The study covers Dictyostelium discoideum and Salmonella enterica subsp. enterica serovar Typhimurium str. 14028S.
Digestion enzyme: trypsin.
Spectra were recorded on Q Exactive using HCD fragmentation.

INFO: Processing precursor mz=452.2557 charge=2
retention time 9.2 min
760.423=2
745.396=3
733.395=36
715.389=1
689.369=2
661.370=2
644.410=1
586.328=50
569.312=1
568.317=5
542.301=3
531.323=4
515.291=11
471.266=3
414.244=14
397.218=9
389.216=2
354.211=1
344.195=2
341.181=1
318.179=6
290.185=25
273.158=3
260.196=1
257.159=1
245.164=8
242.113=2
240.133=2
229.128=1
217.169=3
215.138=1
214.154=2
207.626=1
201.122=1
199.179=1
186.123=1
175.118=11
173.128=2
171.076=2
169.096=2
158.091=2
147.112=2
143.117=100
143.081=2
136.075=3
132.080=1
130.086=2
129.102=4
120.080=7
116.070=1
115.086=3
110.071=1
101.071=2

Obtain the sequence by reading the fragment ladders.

Given a precursor m/z of 452.2557 and a charge of 2+, the neutral mass equals 902.497 Da.

Series: y; read from: C-terminus; start: water plus a proton (19.018):
y1 175.118: +156.100 = R
y? 414.244: +239.126 = a gap, left open
y? 515.291: +101.047 = T
y? 586.328: +71.037 = A
y? 733.395: +147.067 = F
Gap between the last y ion and the whole peptide (MH+): 170.11 = L/I with the terminal +57.02

The b-ion series, read from the N-terminus, with a start of 1.007 (one proton):
b? 318.179: +317.172 = a gap, left open
b? 389.216: +71.037 = A

These singly charged ions give only part of the sequence: (cam)-LFAT{239.126}R. Mass does not tell L from I, so L stands for either.

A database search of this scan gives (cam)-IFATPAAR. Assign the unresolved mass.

The gap of 239.126 is PAA, calculated 239.127.
Peptide mass: 902.497 Da (calculated).

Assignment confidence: 85%
Fragment ions:
  115.086 int. AA-CO
  120.080 imm. F
  143.081 int. AA
  143.117 a1
  158.091 y1-NH3
  169.096 int. PA
  175.118 y1
  207.626 y4++
  229.128 y2-NH3
  240.133 int. PAA
  290.185 a2
  318.179 b2
  341.181 int. ATPA
  389.216 b3
  397.218 y4-NH3
  414.244 y4
  515.291 y5
  568.317 y6-H2O
  586.328 y6
  715.389 y7-H2O
  733.395 y7